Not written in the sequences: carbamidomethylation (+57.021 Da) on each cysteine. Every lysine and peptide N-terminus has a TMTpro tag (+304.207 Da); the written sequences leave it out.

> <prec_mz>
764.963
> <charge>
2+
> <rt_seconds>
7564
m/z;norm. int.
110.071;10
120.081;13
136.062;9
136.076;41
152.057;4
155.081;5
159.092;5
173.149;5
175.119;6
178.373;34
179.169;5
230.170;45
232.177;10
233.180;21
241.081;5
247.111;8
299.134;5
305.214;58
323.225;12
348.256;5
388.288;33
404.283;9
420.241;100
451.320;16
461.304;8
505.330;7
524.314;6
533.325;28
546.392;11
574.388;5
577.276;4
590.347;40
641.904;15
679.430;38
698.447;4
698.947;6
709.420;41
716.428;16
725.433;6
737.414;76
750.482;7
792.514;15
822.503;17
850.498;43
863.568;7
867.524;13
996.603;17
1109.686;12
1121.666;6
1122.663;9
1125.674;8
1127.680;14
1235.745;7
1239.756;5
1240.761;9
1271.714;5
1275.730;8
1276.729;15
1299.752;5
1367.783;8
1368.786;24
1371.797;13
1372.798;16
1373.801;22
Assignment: DIGFIKLD (99%)
Molecular formula: C59[13C]14H119N11[15N]4O19; Calculated mass: 1527.9158 Da; Intensity explained: 50%; Bond coverage: 7 of 7; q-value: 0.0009; Source protein: Small ribosomal subunit protein uS14 (Rps29, P62274); Position in protein: 49-56; Taxon: Mus musculus; Precursor neutral mass: 1527.911 Da; Order not shown by the fragments: none
Assigned peaks:
imm(F) 120.081
tag ion 305.214
b1 420.241
a2 505.330
b2 533.325
b3 590.347
b6(2+) 641.904
y3 679.430
b7(2+) 698.447
b7(2+)+i 698.947
a4 709.420
b4 737.414
GFIK internal 750.482
y4 792.514
a5 822.503
b5 850.498
y6 996.603
y7 1109.686

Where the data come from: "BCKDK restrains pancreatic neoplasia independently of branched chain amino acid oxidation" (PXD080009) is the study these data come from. Material from Mus musculus was analysed. Sample details: material: pancreas tissue; extract: phosphopeptide enrichment (Fe-NTA). Digestion protease: trypsin. The fragmentation method was HCD, and the measurements were made on Orbitrap Fusion Lumos.